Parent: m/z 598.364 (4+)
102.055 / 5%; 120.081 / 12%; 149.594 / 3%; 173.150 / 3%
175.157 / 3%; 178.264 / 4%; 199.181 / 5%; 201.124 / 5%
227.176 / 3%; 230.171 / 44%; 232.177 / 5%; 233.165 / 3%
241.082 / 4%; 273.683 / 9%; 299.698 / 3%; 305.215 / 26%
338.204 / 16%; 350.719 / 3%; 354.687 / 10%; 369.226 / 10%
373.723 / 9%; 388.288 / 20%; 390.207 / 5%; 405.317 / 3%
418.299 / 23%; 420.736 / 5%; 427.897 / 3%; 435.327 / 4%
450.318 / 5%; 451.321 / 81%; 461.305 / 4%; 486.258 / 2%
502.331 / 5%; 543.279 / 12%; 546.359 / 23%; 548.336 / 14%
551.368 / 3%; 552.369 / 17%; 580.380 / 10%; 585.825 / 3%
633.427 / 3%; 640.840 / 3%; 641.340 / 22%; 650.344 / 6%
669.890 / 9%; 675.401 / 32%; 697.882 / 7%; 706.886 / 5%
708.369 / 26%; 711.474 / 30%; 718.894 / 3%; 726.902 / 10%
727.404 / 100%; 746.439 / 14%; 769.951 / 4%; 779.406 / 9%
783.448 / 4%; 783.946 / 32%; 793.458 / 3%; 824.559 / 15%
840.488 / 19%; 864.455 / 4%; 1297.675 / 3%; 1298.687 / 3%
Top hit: [TMTpro]-LQEAC[Carbamidomethyl]K[TMTpro]DILLFK[TMTpro] 99%
Modifications: a TMTpro tag on the N-terminus, carbamidomethylation on C5, a TMTpro tag on K6 and a TMTpro tag on K12
Explained intensity: 62%
Bond coverage: 10 of 11
Observed mass: 2389.427 Da
Residues whose order the peaks leave open: C5-K6
Annotated peaks:
| m/z | ion |
|---|---|
| 102.055 | immonium E |
| 120.081 | immonium F |
| 199.181 | int(IL-CO) |
| 227.176 | int(IL) |
| 299.698 | y2(2+) |
| 305.215 | intact tag |
| 418.299 | b1 |
| 451.321 | y1 |
| 546.359 | b2 |
| 548.336 | int(K[TMTpro]D) |
| 580.380 | y2-H2O |
| 669.890 | b6(2+) |
| 675.401 | b3 |
| 708.369 | int(C[Carbamidomethyl]K[TMTpro]D) |
| 711.474 | y3 |
| 718.894 | b7-NH3(2+) |
| 727.404 | b7(2+) |
| 746.439 | b4 |
| 779.406 | int(AC[Carbamidomethyl]K[TMTpro]D) |
| 783.946 | b8(2+) |
| 824.559 | y4 |
| 840.488 | b9(2+) |

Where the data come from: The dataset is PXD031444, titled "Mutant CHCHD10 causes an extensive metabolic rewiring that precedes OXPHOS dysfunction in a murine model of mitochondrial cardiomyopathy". Sample species: Mus musculus. Proteins were cut into peptides with trypsin. The fragmentation method was HCD, and the measurements were made on Orbitrap Fusion Lumos.